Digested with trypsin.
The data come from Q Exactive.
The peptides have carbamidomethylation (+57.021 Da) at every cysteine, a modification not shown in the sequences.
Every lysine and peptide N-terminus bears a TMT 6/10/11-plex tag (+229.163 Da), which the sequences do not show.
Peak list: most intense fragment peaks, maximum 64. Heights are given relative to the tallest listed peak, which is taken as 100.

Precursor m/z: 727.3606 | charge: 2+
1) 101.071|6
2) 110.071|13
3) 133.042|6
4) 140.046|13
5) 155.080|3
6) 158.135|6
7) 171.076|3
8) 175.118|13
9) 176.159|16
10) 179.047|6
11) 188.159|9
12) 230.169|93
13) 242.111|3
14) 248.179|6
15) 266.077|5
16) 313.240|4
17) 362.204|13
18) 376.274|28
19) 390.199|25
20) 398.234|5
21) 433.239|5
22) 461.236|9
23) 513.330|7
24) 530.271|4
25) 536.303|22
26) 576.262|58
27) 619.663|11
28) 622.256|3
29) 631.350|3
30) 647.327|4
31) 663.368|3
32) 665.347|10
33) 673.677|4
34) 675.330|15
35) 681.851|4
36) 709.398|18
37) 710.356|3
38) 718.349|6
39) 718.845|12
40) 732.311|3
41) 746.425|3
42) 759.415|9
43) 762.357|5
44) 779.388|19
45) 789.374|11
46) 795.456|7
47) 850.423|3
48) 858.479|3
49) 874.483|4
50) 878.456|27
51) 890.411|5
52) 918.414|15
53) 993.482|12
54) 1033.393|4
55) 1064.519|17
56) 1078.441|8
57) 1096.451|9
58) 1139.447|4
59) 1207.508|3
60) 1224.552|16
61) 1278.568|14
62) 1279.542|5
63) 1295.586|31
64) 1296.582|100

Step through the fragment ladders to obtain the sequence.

At charge 2+, a precursor m/z of 727.3606 gives a neutral mass of 1452.707 Da.

Reading from the C-terminal end, the y series starts at water plus a proton (19.018):
y1 376.274: +357.256 = K(+229.16)
y2 536.303: +160.029 = C(+57.02)
y3 665.347: +129.044 = E
y4 779.388: +114.041 = N
y5 878.456: +99.068 = V
y6 993.482: +115.026 = D
y7 1064.519: +71.037 = A
Spacing between the final y ion and MH+: 389.19 = C(+57.02) with the terminal +229.16

b ladder, starting at 1.007 for a proton, read from the N-terminus:
b1 390.199: +389.192 = C(+57.02) with the terminal +229.16
b2 461.236: +71.037 = A
b3 576.262: +115.026 = D
b4 675.330: +99.068 = V
b5 789.374: +114.044 = N
b6 918.414: +129.040 = E
b7 1078.441: +160.027 = C(+57.02)
Going from the last b ion to the whole peptide (MH+ minus water): 357.26 = K(+229.16)

CADVNECK matches; calculated mass 1452.711 Da.

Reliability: 99%
Peak labels: 376.274 -> y1; 536.303 -> y2; 665.347 -> y3; 779.388 -> y4; 878.456 -> y5; 993.482 -> y6; 1064.519 -> y7; 390.199 -> b1; 461.236 -> b2; 576.262 -> b3; 675.330 -> b4; 789.374 -> b5; 918.414 -> b6; 1078.441 -> b7; 762.357 -> y4-17; 362.204 -> a1; 433.239 -> a2; 718.349 -> p-18^2; 718.845 -> p-17^2; 133.042 -> imm(C(cam)); 230.169 -> intact tag